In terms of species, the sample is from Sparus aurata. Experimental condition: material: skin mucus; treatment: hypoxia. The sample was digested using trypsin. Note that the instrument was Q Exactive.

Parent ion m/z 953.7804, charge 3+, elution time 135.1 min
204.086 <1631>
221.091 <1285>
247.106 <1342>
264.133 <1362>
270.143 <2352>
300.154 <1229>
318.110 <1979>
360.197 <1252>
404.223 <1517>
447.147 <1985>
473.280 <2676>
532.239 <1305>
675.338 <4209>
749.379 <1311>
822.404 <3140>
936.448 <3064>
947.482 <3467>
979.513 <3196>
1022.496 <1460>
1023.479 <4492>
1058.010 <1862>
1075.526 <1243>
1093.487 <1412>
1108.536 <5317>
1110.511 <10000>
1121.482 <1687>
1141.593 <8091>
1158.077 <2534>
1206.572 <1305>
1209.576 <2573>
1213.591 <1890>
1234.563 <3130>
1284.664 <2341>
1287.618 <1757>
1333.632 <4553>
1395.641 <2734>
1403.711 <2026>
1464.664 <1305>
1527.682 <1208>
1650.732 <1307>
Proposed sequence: GYADENIRDSIVMGEVSSNFSDLNAR
Posterior probability: 0.99
Modifications: none | Precursor error: +1.8 ppm | Matched intensity: 52% | Source protein: Integrin beta (ITGB4, A0A671XA95) | Position in protein: 1549-1574 | Species: Sparus aurata | Precursor neutral mass: 2858.319 Da | Order taken from the database: G1-Y2, A3-S10, G14-E15, S21-D22, N24-R26
Peak annotations: y(10) (1110.511), b(12) (1333.632), y(9) (1023.479), y(6) (675.338), y(7) (822.404), b(11) (1234.563), y(8) (936.448), y(13) (1395.641), y(4) (473.280), y(11) (1209.576), internal-MGE (318.110), b(10) (1121.482), y(10)-NH3 (1093.487), a(3) (264.133), b(15) (1650.732), a(11) (1206.572), b(13) (1464.664), b(2) (221.091), y(3) (360.197)